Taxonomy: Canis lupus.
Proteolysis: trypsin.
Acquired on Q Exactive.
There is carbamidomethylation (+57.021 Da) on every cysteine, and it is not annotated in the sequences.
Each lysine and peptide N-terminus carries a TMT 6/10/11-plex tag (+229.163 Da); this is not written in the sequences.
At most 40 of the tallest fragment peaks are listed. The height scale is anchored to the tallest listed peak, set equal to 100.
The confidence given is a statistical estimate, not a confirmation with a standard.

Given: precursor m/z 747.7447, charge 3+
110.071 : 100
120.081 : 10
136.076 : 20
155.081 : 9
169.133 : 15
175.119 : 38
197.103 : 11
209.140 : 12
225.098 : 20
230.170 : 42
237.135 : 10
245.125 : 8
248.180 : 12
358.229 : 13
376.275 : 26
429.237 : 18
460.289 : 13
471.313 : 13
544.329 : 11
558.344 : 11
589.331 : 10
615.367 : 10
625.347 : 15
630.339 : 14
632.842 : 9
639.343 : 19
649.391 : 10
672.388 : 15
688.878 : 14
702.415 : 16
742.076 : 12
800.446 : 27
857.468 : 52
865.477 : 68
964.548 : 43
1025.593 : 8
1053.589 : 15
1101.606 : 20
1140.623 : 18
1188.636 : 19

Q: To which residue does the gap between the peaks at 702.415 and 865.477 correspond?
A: Here the gap is 163.062, a match for tyrosine (Y) with its residue mass of 163.063.

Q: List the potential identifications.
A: QLSGGQGPVSHVYLEVVSR (firm)

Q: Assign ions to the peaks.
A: 175.119 y1, 460.289 y4, 589.331 y5, 702.415 y6, 865.477 y7, 964.548 y8, 1101.606 y9, 1188.636 y10, 358.229 b1, 471.313 b2, 558.344 b3, 615.367 b4, 672.388 b5, 800.446 b6, 857.468 b7, 1053.589 b9, 1140.623 b10, 639.343 b11++, 688.878 b12++, 245.125 y2-NH3, 630.339 b11-H2O++, 1025.593 a9, 742.076 parent-NH3+++, 155.081 int. GP, 197.103 int. SH-CO, 209.140 int. HV-CO, 225.098 int. SH, 237.135 int. HV, 110.071 Imm-H, 136.076 Imm-Y, 230.170 intact tag

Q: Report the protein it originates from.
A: Complement C5 (C5, A0A8I3NVC1), residues 91 to 109; it is shared, with other genes numbering 1.

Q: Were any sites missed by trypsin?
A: Zero.

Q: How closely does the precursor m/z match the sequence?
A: The calculated value is m/z 747.7445, and the resulting error is +0.3 ppm.